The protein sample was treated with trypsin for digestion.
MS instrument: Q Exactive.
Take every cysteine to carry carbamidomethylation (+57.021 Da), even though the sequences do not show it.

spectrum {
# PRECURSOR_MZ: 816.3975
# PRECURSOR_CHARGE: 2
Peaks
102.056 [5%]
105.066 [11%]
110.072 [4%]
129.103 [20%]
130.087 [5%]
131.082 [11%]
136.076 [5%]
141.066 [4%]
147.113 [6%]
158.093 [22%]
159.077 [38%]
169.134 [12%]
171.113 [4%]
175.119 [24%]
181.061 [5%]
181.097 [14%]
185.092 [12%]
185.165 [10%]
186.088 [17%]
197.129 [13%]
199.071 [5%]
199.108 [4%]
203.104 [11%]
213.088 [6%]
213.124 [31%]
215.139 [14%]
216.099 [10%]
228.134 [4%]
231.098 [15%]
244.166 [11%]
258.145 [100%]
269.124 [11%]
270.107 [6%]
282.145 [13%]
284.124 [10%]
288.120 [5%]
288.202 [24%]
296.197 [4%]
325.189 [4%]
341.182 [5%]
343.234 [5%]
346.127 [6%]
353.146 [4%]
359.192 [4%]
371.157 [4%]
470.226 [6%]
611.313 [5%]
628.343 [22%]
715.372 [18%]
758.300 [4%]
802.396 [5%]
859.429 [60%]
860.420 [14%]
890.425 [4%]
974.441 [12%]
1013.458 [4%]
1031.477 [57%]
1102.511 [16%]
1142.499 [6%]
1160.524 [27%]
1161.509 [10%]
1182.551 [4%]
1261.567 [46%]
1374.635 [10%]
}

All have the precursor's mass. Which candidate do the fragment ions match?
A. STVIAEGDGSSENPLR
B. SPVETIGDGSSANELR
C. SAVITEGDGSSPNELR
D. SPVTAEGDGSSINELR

Choice C, SAVITEGDGSSPNELR.

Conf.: almost certain, 99%
Labelled peaks: 258.145 b3; 859.429 y8; 1031.477 y10; 1261.567 y12; 159.077 b2; 1160.524 y11; 288.202 y2; 175.119 y1; 628.343 y5; 158.093 y1-NH3; 715.372 y6; 231.098 internal-TE; 215.139 internal-IT; 197.129 internal-IT-H2O; 974.441 y9; 185.092 internal-SP; 131.082 a2; 203.104 internal-TE-CO; 1374.635 y13; 1142.499 y11-H2O; 270.107 internal-TEG-H2O; 213.088 internal-TE-H2O; 802.396 y7; 102.056 imm E; 611.313 y5-NH3; 288.120 internal-TEG; 1013.458 y10-H2O; 171.113 internal-AV; 141.066 b2-H2O